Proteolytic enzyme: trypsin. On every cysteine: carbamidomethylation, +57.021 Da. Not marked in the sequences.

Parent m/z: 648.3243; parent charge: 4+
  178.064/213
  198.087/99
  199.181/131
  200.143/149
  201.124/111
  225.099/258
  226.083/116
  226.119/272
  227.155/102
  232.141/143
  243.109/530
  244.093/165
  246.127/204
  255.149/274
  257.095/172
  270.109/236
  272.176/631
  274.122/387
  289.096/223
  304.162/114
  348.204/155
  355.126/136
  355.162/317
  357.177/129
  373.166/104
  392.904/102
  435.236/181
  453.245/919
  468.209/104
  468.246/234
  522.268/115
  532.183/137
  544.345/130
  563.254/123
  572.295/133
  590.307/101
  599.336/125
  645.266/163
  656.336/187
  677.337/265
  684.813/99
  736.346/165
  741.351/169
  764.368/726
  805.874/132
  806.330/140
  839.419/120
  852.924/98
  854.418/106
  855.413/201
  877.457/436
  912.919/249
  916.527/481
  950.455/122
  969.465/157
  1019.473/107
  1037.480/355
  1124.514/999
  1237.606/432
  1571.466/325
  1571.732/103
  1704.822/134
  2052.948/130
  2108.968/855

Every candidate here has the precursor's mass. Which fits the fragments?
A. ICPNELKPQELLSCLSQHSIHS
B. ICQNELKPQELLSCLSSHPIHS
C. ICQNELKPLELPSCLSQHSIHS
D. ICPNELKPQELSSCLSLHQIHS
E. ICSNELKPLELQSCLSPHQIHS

Option B, ICQNELKPQELLSCLSSHPIHS. Matching b and y ions: 2 for A, 13 for B, 5 for C, 2 for D and 2 for E.

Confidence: very high
Peak assignments: 201.124 -> internal LS, 225.099 -> y2-H2O, 226.083 -> internal NE-H2O, 226.119 -> internal PQ, 243.109 -> y2, 244.093 -> internal NE, 246.127 -> a2, 274.122 -> b2, 289.096 -> internal CQ, 348.204 -> internal HPI, 355.162 -> internal PQE, 357.177 -> internal NEL, 435.236 -> y4-H2O, 453.245 -> y4, 468.246 -> internal PQEL, 532.183 -> internal CQNE, 572.295 -> y5-H2O, 590.307 -> y5, 645.266 -> b5, 677.337 -> y6, 764.368 -> y7, 852.924 -> y15++, 877.457 -> y8, 1019.473 -> y9-H2O, 1037.480 -> y9, 1124.514 -> y10, 1237.606 -> y11, 1704.822 -> y15